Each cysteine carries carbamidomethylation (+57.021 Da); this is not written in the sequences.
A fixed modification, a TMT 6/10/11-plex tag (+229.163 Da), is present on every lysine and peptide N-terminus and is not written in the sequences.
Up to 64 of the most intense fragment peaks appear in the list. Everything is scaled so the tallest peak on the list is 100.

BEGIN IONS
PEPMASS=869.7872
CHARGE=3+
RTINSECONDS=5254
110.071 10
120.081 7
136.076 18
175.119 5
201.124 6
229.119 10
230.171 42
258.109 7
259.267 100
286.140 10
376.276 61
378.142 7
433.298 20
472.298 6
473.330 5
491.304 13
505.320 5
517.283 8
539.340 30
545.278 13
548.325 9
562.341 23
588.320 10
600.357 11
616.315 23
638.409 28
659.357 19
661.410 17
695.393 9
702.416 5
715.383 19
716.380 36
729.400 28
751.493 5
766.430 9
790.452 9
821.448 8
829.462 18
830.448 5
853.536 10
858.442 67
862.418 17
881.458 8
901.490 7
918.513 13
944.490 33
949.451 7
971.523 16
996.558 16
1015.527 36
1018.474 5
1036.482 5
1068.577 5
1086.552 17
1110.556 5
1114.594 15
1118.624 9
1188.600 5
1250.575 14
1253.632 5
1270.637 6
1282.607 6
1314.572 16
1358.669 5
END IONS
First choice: TADAAGLDAVVLGDGTADAFNGK, fairly high
PTMs: only the fixed ones; Chemical formula: C107[13C]8H185N27[15N]2O39; Calculated monoisotopic mass: 2606.3594 Da; Mass error: -7.5 ppm; Matched intensity: 32%; Bond coverage: 10 of 22; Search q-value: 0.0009; From protein: 23S rRNA (guanosine(2553)-2'-O)-methyltransferase RlmP (rlmP, P94538); Residues: 124-146; Protein's organism: Bacillus subtilis
Peak annotations:
immonium F	120.081
whole tag	230.171
int. ADA	258.109
int. GLD	286.140
y1	376.276
y2	433.298
b3	517.283
b4	588.320
b5	659.357
b6	716.380
b7	829.462
b8	944.490
b9	1015.527
b10	1114.594
Probably co-isolated: ELQDM(+15.99)SSYDLLDDSIVYK, charge 3, m/z 870.11; its peaks: b2 472.298, y2 539.340, b3 600.357, y3 638.409, b4 715.383, y4 751.493, b5 862.418, b6 949.451, b7 1036.482, y7 1068.577, b9 1314.572

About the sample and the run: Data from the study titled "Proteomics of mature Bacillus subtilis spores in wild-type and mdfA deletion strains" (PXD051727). Derived from Bacillus subtilis PY79. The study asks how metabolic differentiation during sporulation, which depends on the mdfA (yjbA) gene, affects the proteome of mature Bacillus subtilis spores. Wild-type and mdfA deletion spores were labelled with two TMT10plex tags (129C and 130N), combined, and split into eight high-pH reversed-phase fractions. The sample: strain: PY79; material: mature spores; extract: high pH reversed-phase peptide fraction; fraction: 2. The digest was prepared with trypsin. The data come from Orbitrap Fusion.